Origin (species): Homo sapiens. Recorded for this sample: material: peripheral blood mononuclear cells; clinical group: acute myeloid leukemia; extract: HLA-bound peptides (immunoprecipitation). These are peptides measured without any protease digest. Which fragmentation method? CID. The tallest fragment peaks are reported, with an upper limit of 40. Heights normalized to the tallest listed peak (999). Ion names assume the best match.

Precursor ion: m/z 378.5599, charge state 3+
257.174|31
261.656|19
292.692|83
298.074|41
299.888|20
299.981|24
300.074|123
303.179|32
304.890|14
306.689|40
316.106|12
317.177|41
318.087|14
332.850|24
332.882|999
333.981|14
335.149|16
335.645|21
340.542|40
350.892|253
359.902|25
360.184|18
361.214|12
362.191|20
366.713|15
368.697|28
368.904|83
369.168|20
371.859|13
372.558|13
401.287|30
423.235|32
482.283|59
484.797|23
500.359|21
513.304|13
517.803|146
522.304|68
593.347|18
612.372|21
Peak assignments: 261.656 is y4^2 | 306.689 is b6^2 | 372.558 is prec-H2O^3 | 423.235 is y3 | 482.283 is y8^2 | 484.797 is b9^2 | 517.803 is y9^2 | 522.304 is y4 | 593.347 is y5 | 612.372 is b6
Leading candidate: VAKELAVRTF
Est. probability: 0.99
Competing matches: none close
Modifications: none | Theoretical neutral mass: 1132.6604 Da | Precursor error: -2.3 ppm | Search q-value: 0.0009 | Taxon: Homo sapiens | Observed mass: 1132.658 Da | Stretches of unproven order: K3-L5, R8-T9